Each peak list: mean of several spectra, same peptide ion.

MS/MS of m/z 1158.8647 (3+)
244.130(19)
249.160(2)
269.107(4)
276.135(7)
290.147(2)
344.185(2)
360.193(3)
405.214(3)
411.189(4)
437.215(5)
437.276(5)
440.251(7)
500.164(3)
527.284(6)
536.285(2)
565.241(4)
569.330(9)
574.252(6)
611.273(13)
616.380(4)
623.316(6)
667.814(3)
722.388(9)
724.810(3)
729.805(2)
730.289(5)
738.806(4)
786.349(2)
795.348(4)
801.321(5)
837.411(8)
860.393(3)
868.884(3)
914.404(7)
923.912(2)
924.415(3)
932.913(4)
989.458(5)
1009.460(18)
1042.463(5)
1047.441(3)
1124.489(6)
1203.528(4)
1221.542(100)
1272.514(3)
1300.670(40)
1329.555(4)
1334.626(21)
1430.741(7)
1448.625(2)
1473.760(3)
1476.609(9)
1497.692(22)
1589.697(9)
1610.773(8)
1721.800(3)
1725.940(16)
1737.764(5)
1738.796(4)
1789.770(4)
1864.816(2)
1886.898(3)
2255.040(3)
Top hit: MHSATSDALQDDGFLFQLYLPDGDDVSVFDR, 99%
Modifications: none; Molecular formula: C153H224N38O53S; Source protein: UPF0149 protein YgfB (ygfB, P0A8C4); Protein positions: 71-101; Protein's organism: Escherichia coli
Annotation: b2 (269.107), FQ internal (276.135), y2 (290.147), QLY internal (405.214), y3 (437.215), PDGDD internal (500.164), y4 (536.285), y11++ (611.273), y5 (623.316), y12++ (667.814), y6 (722.388), b14-H2O++ (729.805), b7 (730.289), b14++ (738.806), b15-H2O++ (786.349), b15++ (795.348), b8 (801.321), y7 (837.411), b16++ (868.884), b9 (914.404), b17-H2O++ (923.912), b17-H2O++ isotope (924.415), b17++ (932.913), b18++ (989.458), y9 (1009.460), b10 (1042.463), y10 (1124.489), y11-H2O (1203.528), y11 (1221.542), b12 (1272.514), y12 (1334.626), a14 (1448.625), b14 (1476.609), y13 (1497.692), b15 (1589.697), y14 (1610.773), y15-NH3 (1721.800), b17 (1864.816)

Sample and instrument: The sample is from Escherichia coli. Fragmentation = HCD.